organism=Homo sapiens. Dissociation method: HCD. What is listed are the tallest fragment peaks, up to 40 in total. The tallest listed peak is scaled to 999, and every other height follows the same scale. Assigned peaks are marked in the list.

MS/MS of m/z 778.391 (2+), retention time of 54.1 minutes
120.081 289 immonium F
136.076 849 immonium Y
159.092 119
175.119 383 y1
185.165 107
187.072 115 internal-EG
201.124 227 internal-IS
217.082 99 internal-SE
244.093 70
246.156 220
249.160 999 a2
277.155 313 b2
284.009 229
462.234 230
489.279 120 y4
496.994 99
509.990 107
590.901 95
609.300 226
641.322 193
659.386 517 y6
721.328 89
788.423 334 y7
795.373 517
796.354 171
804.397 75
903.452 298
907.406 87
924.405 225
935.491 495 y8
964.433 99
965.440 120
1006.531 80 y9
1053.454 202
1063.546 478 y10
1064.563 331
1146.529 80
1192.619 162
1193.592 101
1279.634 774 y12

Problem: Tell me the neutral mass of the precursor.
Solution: Take the m/z, subtract 1.00728, multiply what remains by 2, and you get 1554.767 Da.

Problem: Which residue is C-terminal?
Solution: R, that is, arginine.

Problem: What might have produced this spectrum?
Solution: YISEGAFEGLSNLR
Assignment confidence: high, 99%

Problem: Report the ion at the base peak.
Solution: m/z: 249.160 | Ion: a2 | Description: the first 2 residues (YI), charge 1+, minus CO